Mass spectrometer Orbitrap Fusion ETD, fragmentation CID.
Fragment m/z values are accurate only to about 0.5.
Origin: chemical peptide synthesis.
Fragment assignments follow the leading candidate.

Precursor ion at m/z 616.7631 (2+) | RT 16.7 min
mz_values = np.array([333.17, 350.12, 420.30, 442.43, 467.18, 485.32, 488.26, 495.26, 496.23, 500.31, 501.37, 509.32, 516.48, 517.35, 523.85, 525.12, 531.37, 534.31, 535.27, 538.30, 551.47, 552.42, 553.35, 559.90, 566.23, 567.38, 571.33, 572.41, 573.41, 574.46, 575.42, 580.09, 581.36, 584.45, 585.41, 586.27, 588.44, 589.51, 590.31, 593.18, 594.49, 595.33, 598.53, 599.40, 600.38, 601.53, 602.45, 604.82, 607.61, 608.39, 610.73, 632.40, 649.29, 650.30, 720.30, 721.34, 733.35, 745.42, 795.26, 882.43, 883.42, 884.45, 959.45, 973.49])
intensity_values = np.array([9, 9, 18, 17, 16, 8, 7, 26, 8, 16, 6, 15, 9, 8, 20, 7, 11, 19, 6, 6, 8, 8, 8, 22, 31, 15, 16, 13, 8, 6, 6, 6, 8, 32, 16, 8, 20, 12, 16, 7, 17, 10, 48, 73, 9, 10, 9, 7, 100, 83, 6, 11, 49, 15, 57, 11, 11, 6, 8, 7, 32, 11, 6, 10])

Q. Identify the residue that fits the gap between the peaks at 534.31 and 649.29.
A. Observed 114.98, residue mass 115.03, matched to aspartate (D).

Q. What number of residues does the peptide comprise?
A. Length: 11 residues.

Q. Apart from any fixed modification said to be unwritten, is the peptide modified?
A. No, none.

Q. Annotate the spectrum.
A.
333.17 y3
350.12 b3
420.30 y4
442.43 y8 2+
485.32 a4
495.26 b4-H2O
496.23 b4-H2O M+1
523.85 y9 2+
534.31 y5
535.27 y5 M+1
552.42 y10 2+
566.23 b5-H2O
567.38 b5-H2O M+1
607.61 precursor-H2O 2+
649.29 y6
650.30 y6 M+1
720.30 y7
721.34 y7 M+1
795.26 b7-H2O
882.43 b8-H2O
883.42 y8
884.45 y8 M+1

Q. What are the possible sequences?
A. EGYYADNSTGR, almost certain, 99%

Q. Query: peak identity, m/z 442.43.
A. That's y8 2+ at m/z 442.43, in other words the last 8 residues (YADNSTGR), charge 2+.